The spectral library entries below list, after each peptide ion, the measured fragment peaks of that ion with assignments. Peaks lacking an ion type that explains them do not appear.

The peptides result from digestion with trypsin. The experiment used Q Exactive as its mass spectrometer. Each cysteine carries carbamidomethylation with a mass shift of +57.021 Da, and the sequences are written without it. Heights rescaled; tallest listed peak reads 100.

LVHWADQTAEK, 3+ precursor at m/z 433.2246
101.070 20 immonium Q
102.056 16 immonium E
110.072 100 immonium H
129.103 71 y1-H2O
130.087 46 y1-NH3
145.098 21 int(TA-CO)
147.113 61 y1
155.082 5 int(TA-H2O)
159.092 33 immonium W
173.092 21 int(TA)
185.165 15 a2
201.087 7 int(AE)
209.140 9 int(VH-CO)
237.136 34 int(VH)
244.093 4 int(DQ)
258.145 36 y2-H2O
276.156 17 y2
296.151 18 int(HW-CO)
324.146 25 int(HW)
332.210 8 b3-H2O
347.193 23 y3
350.220 42 b3
423.217 12 int(VHW)
448.243 18 y4
508.303 6 a4
510.212 20 int(HWAD)
536.297 7 b4
559.274 27 y5-NH3
579.339 12 a5
607.333 4 b5
722.361 11 b6
948.440 5 y8
Confidence: 99%

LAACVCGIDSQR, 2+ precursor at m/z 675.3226
101.072 2 immonium Q
112.088 5 immonium R-NH3
115.087 6 int(AA-CO)
133.043 30 immonium C(cam)
143.081 1 int(AA)
157.134 35 a2
158.093 2 y1-NH3
175.120 22 y1
185.129 64 b2
204.081 8 int(AC-CO)
216.098 3 int(SQ)
218.060 3 int(CG)
232.076 26 int(AC)
232.112 23 int(CV-CO)
256.165 10 b3
260.106 10 int(CV)
286.150 2 y2-NH3
303.115 10 int(AAC)
303.178 4 y2
331.145 11 int(ACV)
373.185 4 y3-NH3
388.202 2 a4
390.210 55 y3
416.199 3 b4
446.172 3 int(CGID)
488.216 1 y4-NH3
505.239 16 y4
618.320 6 y5
817.360 2 y7-H2O
818.346 13 y7-NH3
835.375 100 y7
934.443 58 y8
1094.479 17 y9
1165.507 26 y10
1236.545 7 y11
Confidence: 99%